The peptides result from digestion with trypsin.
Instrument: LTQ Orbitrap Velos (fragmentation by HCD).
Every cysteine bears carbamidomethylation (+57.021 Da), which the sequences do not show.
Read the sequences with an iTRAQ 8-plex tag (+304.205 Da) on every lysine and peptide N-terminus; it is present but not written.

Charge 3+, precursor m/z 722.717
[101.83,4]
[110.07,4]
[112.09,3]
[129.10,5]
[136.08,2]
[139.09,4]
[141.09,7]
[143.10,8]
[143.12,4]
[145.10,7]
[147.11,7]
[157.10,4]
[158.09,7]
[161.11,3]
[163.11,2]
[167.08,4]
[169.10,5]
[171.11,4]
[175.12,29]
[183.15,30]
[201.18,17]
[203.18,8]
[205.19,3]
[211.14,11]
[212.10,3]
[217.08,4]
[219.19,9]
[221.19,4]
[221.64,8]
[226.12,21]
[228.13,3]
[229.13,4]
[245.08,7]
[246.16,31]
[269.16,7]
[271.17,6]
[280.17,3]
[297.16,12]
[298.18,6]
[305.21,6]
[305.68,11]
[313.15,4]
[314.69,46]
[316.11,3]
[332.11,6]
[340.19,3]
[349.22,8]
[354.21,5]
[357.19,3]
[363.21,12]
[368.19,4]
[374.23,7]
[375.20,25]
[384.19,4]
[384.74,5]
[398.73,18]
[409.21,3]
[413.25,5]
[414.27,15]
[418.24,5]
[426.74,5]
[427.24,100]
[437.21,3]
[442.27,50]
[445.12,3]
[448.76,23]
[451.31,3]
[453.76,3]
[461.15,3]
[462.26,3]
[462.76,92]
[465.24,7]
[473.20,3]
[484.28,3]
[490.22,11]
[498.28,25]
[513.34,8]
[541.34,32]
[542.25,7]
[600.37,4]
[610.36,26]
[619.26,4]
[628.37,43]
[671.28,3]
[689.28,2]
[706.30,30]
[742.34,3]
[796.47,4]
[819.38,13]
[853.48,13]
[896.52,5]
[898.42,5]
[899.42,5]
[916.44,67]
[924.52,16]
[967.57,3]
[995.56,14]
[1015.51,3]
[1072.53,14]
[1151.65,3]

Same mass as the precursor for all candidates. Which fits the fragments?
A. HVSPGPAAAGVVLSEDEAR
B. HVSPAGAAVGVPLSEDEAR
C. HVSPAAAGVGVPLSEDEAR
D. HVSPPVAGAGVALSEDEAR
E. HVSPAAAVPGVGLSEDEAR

B.

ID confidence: 99%
Matched peaks: {"y(1)": 175.12, "y(2)": 246.16, "y(3)": 375.20, "y(4)": 490.22, "y(5)": 619.26, "y(6)": 706.30, "y(7)": 819.38, "y(8)": 916.44, "y(9)": 1015.51, "y(10)": 1072.53, "b(1)": 442.27, "b(1)++": 221.64, "b(2)": 541.34, "b(2)++": 271.17, "b(3)": 628.37, "b(3)++": 314.69, "b(4)++": 363.21, "b(5)": 796.47, "b(5)++": 398.73, "b(6)": 853.48, "b(6)++": 427.24, "b(7)": 924.52, "b(7)++": 462.76, "b(8)": 995.56, "b(8)++": 498.28, "b(10)": 1151.65, "y(1)-NH3": 158.09, "y(2)-NH3": 229.13, "y(3)-H2O": 357.19, "y(4)-NH3": 473.20, "y(8)-H2O": 898.42, "y(8)-NH3": 899.42, "b(3)-H2O": 610.36, "b(3)-H2O++": 305.68, "b(4)-H2O++": 354.21, "b(6)-H2O++": 418.24, "b(7)-H2O++": 453.76, "a(1)": 414.27, "a(2)": 513.34, "a(3)": 600.37, "a(7)": 896.52, "a(8)": 967.57, "VG-CO internal": 129.10, "AV-CO internal": 143.12, "VG internal": 157.10, "PA internal": 169.10, "AV internal": 171.11, "PL-CO internal": 183.15, "PL internal": 211.14, "SE internal": 217.08, "PAG internal": 226.12, "AVG internal": 228.13, "ED internal": 245.08, "PLS-H2O internal": 280.17, "PAGA internal": 297.16, "PLS internal": 298.18, "SPAG internal": 313.15, "DEA internal": 316.11, "SED internal": 332.11, "PAGAA internal": 368.19, "SEDE internal": 461.15, "PLSED internal": 542.25, "PLSEDE internal": 671.28, "Imm-H": 110.07, "Imm-R-NH3": 112.09, "whole tag": 305.21}